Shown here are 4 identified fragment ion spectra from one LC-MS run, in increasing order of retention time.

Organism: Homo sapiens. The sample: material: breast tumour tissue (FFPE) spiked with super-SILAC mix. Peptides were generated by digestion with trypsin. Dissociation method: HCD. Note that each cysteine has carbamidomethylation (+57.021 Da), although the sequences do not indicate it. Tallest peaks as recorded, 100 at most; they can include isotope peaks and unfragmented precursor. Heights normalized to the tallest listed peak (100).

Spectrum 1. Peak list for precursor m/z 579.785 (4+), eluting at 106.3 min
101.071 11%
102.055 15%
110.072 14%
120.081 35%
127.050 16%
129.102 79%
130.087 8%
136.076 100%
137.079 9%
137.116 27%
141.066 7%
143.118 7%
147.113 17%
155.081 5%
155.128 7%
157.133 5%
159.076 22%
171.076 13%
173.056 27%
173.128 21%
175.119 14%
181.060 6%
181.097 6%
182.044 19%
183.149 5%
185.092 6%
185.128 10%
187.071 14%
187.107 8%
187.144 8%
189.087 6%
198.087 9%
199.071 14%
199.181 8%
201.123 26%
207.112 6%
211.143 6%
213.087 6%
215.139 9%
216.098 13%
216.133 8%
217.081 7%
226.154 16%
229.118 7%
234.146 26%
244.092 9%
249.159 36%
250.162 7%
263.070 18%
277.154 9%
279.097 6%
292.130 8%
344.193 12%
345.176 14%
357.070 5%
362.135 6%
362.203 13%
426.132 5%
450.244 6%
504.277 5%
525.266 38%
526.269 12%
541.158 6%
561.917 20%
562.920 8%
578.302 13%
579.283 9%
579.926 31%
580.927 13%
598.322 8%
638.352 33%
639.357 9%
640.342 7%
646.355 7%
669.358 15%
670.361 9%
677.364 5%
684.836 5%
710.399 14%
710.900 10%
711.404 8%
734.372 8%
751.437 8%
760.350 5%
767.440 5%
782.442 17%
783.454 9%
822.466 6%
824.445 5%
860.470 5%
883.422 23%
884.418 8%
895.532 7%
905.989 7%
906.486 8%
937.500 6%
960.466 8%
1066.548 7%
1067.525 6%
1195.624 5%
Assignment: GDADM(ox)YDLPKKEDALLYQSK
Est. probability: 99%
Modified residues: oxidation on M5
Fragment assignments: 147.11 is y1; 234.15 is y2; 362.20 is y3; 525.27 is y4; 638.35 is y5; 751.44 is y6; 822.47 is y7; 937.50 is y8; 1066.55 is y9; 710.40 is y12²⁺; 824.45 is y14²⁺; 905.99 is y15²⁺; 173.06 is b2; 244.09 is b3; 129.10 is y1-H2O; 130.09 is y1-NH3; 216.13 is y2-H2O; 344.19 is y3-H2O; 345.18 is y3-NH3; 216.10 is a3; 426.13 is internal-DM(ox)Y; 541.16 is internal-DM(ox)YD; 598.32 is internal-PKKED; 669.36 is internal-PKKEDA; 101.07 is imm(Q); 102.06 is imm(E); 136.08 is imm(Y); 137.08 is imm(Y) iso1; 526.27 is y4 iso1; 639.36 is y5 iso1; 670.36 is internal-PKKEDA iso1; 710.90 is y12²⁺ iso1; 711.40 is y12²⁺ iso2; 906.49 is y15²⁺ iso1

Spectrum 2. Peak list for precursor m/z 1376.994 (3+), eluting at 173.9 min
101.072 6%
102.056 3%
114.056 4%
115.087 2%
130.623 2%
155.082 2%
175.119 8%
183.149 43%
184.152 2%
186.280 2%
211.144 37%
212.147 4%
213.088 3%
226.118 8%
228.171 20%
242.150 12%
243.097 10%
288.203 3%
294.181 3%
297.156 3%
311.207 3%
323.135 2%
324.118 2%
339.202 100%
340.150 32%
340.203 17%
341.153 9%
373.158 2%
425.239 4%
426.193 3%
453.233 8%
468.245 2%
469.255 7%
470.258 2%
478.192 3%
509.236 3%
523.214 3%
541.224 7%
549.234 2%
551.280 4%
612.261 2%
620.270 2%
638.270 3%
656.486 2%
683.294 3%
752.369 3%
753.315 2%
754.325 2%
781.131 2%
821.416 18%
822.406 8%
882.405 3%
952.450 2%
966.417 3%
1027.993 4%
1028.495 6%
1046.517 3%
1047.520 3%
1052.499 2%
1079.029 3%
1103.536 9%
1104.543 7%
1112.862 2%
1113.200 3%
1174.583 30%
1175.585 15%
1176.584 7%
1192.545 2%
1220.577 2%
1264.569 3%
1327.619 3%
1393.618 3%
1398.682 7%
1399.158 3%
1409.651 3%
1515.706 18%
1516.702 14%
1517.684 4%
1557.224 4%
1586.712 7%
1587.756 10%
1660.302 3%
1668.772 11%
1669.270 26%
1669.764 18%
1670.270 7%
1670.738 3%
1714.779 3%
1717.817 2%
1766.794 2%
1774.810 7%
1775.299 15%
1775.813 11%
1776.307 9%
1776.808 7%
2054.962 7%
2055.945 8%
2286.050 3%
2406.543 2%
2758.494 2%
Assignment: (ac)-AEPLQPDPGAAEDAAAQAVETPGWKAPEDAGPQPGSYEIR
Est. probability: 90%
Modified residues: acetylation on the N-terminus
Fragment assignments: 175.12 is y1; 288.20 is y2; 821.42 is y7; 1046.52 is y9; 1103.54 is y10; 1174.58 is y11; 1515.71 is y14; 2054.96 is y19; 1027.99 is y19²⁺; 1398.68 is y27²⁺; 1668.77 is y33²⁺; 1774.81 is y35²⁺; 114.06 is b1; 243.10 is b2; 340.15 is b3; 453.23 is b4; 1660.30 is y33-NH3²⁺; 1717.82 is y34-NH3²⁺; 1766.79 is b36-NH3²⁺; 425.24 is a4; 226.12 is internal-PGA; 297.16 is internal-PGAA; 339.20 is internal-PLQ; 468.25 is internal-EPLQ; 469.26 is internal-PGWK; 509.24 is internal-PDPGAA; 541.22 is internal-PGAAED; 551.28 is internal-PLQPD; 101.07 is imm(Q); 102.06 is imm(E); 340.20 is internal-PLQ iso1; 341.15 is b3 iso1; 470.26 is internal-PGWK iso1; 1028.50 is y19²⁺ iso1; 1047.52 is y9 iso1; 1104.54 is y10 iso1; 1175.59 is y11 iso1; 1176.58 is y11 iso2; 1516.70 is y14 iso1; 1669.27 is y33²⁺ iso1; 1669.76 is y33²⁺ iso2; 1670.27 is y33²⁺ iso3; 1775.30 is y35²⁺ iso1; 1775.81 is y35²⁺ iso2; 1776.31 is y35²⁺ iso3

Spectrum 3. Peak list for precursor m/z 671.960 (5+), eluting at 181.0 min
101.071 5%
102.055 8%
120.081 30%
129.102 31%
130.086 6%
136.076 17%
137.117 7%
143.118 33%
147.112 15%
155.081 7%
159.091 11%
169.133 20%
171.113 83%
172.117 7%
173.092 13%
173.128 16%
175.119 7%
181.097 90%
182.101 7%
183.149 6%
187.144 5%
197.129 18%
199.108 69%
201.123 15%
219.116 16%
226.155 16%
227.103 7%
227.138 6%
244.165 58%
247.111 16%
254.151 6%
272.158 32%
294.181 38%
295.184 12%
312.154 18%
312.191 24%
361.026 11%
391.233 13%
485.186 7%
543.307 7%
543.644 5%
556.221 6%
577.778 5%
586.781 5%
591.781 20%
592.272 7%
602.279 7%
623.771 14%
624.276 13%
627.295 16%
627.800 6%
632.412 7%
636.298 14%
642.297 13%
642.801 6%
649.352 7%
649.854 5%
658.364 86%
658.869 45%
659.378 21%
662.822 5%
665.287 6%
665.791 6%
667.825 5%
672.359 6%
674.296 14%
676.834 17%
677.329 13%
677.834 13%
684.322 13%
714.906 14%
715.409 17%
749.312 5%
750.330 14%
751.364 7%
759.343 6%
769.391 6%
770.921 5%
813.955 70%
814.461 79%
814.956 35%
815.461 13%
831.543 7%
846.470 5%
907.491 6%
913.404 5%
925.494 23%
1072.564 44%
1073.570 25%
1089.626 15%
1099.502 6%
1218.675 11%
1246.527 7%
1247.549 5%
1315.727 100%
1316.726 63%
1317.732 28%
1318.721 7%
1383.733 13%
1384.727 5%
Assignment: VATPVDWKDGDSVM(ox)VLPTIPEEEAKKLFPK
Est. probability: 99%
Modified residues: oxidation on M14
Fragment assignments: 147.11 is y1; 244.17 is y2; 391.23 is y3; 632.41 is y5; 831.54 is y7; 1089.63 is y9; 1218.68 is y10; 1315.73 is y11; 658.36 is y11²⁺; 714.91 is y12²⁺; 813.96 is y14²⁺; 171.11 is b2; 272.16 is b3; 769.39 is b7; 636.30 is b12²⁺; 759.34 is b14²⁺; 129.10 is y1-H2O; 130.09 is y1-NH3; 226.16 is y2-H2O; 227.14 is y2-NH3; 254.15 is b3-H2O; 627.30 is b12-H2O²⁺; 143.12 is a2; 155.08 is internal-AT-H2O; 169.13 is internal-PV-CO; 173.09 is internal-AT; 181.10 is internal-TP-H2O; 197.13 is internal-PV; 199.11 is internal-TP; 219.12 is internal-VM(ox)-CO; 227.10 is internal-PE; 247.11 is internal-VM(ox); 294.18 is internal-LPT-H2O; 312.15 is internal-PVD; 312.19 is internal-LPT; 485.19 is internal-PEEE; 556.22 is internal-PEEEA; 684.32 is internal-PEEEAK; 102.06 is imm(E); 120.08 is imm(F); 159.09 is imm(W); 172.12 is b2 iso1; 182.10 is internal-TP-H2O iso1; 295.18 is internal-LPT-H2O iso1; 627.80 is b12-H2O²⁺ iso1; 658.87 is y11²⁺ iso1; 715.41 is y12²⁺ iso1; 814.46 is y14²⁺ iso1; 814.96 is y14²⁺ iso2; 815.46 is y14²⁺ iso3; 1316.73 is y11 iso1; 1317.73 is y11 iso2

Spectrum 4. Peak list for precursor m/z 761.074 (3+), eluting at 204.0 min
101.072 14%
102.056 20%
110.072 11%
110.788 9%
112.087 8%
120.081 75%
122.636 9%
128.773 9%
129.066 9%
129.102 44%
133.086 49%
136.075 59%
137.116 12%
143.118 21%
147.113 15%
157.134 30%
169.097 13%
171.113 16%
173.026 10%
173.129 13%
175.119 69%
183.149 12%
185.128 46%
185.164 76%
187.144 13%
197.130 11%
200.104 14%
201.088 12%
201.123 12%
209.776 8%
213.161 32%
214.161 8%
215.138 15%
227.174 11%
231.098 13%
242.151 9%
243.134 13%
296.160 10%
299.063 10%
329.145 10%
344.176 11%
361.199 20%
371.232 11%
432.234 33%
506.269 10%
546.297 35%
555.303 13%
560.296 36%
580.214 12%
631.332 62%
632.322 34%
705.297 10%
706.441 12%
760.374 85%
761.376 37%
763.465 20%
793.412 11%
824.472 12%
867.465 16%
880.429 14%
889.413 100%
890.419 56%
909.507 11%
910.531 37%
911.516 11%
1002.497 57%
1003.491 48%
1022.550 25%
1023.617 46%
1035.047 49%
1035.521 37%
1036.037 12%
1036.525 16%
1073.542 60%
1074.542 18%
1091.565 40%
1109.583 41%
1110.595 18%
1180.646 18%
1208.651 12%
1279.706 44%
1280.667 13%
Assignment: VIENPREALSVALEEAQAWR
Est. probability: 99%
Modified residues: none
Fragment assignments: 175.12 is y1; 361.20 is y2; 432.23 is y3; 560.30 is y4; 631.33 is y5; 889.41 is y7; 1002.50 is y8; 1073.54 is y9; 1091.57 is y19²⁺; 213.16 is b2; 1022.55 is b9; 1109.58 is b10; 555.30 is b10²⁺; 1208.65 is b11; 1279.71 is b12; 344.18 is y2-NH3; 546.30 is b10-H2O²⁺; 185.16 is a2; 143.12 is internal-VA-CO; 157.13 is internal-AL-CO; 171.11 is internal-VA; 173.13 is internal-LS-CO; 185.13 is internal-AL; 200.10 is internal-AQ; 201.09 is internal-EA; 201.12 is internal-LS; 215.14 is internal-IE-CO; 243.13 is internal-IE; 329.15 is internal-EAQ; 371.23 is internal-ALSV; 101.07 is imm(Q); 102.06 is imm(E); 112.09 is imm(R-NH3); 890.42 is y7 iso1; 1074.54 is y9 iso1; 1110.60 is b10 iso1